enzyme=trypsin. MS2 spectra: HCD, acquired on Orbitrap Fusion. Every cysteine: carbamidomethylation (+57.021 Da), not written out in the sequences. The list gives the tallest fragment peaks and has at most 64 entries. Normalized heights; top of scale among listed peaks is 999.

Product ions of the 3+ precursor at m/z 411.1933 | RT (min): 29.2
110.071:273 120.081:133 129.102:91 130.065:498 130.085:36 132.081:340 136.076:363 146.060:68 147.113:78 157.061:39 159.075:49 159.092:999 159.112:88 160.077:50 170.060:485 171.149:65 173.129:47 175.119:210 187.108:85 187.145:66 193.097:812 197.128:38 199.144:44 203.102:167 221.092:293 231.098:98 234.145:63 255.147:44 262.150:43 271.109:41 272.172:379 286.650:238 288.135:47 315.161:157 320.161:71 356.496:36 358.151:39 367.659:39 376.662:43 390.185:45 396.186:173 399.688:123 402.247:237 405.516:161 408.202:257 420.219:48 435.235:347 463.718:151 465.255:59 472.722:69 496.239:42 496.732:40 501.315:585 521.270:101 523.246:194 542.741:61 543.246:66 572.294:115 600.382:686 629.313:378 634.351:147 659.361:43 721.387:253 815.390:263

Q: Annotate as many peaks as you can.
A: 110.07 (immonium H) | 136.08 (immonium Y) | 159.09 (immonium W) | 175.12 (y1) | 203.10 (internal TE-28) | 231.10 (internal TE) | 255.15 (y2-17) | 272.17 (y2) | 286.65 (y4^2) | 288.14 (b2) | 315.16 (y5^2) | 358.15 (internal GHY) | 399.69 (y6-17^2) | 405.52 (precursor-17^3) | 408.20 (y6^2) | 435.24 (y3) | 463.72 (y7-18^2) | 472.72 (y7^2) | 523.25 (y8^2) | 572.29 (y4) | 629.31 (y5) | 815.39 (y6)

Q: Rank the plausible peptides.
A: WTEWGHYPR
Confidence: 99%

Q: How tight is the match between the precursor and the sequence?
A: The expected m/z is 411.1930, making the error +0.8 ppm.